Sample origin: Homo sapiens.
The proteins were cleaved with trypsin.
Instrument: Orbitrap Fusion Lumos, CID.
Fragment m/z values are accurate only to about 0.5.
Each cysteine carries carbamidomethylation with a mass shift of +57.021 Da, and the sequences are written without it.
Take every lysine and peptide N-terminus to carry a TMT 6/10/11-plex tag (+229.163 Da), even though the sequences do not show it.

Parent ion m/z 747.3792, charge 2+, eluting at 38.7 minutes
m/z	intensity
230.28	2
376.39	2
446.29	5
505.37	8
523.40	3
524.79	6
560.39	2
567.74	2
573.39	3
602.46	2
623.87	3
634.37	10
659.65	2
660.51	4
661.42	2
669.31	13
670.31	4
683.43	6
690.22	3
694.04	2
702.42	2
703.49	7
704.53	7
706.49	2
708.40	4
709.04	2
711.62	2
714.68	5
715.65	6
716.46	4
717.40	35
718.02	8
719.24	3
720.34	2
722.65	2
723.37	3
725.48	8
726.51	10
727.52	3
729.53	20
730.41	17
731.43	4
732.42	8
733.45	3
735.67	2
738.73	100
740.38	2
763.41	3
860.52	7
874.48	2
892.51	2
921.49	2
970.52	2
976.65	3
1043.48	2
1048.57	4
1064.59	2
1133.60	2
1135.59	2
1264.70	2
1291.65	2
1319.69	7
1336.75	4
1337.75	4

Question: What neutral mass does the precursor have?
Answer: (m/z − 1.00728) × 2 = 1492.744 Da.

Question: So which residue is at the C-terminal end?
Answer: The residue is arginine (R).

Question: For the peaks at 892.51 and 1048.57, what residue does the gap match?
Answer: Observed difference: 156.06. Matching residue: arginine (R). Residue mass: 156.10.

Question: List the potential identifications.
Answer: SEREEVSSWR
Chance of being right: 99%

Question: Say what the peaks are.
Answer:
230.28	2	n/a
376.39	2	n/a
446.29	5	b_2
505.37	8	n/a
523.40	3	n/a
524.79	6	y_8^2
560.39	2	n/a
567.74	2	n/a
573.39	3	n/a
602.46	2	n/a
623.87	3	n/a
634.37	10	y_5
659.65	2	n/a
660.51	4	n/a
661.42	2	n/a
669.31	13	n/a
670.31	4	n/a
683.43	6	n/a
690.22	3	n/a
694.04	2	n/a
702.42	2	n/a
703.49	7	a_4
704.53	7	n/a
706.49	2	n/a
708.40	4	n/a
709.04	2	n/a
711.62	2	n/a
714.68	5	n/a
715.65	6	n/a
716.46	4	n/a
717.40	35	n/a
718.02	8	n/a
719.24	3	n/a
720.34	2	n/a
722.65	2	n/a
723.37	3	n/a
725.48	8	n/a
726.51	10	n/a
727.52	3	n/a
729.53	20	n/a
730.41	17	n/a
731.43	4	b_4
732.42	8	n/a
733.45	3	n/a
735.67	2	n/a
738.73	100	p-H2O^2
740.38	2	n/a
763.41	3	y_6
860.52	7	b_5
874.48	2	y_7-H2O
892.51	2	y_7
921.49	2	n/a
970.52	2	n/a
976.65	3	n/a
1043.48	2	n/a
1048.57	4	y_8
1064.59	2	n/a
1133.60	2	b_8
1135.59	2	n/a
1264.70	2	n/a
1291.65	2	a_9
1319.69	7	b_9
1336.75	4	n/a
1337.75	4	n/a

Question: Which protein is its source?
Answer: Eukaryotic translation initiation factor 3 subunit A (EIF3A, Q14152), residues 1302 to 1311.

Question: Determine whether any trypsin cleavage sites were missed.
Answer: 1 in total, after R3.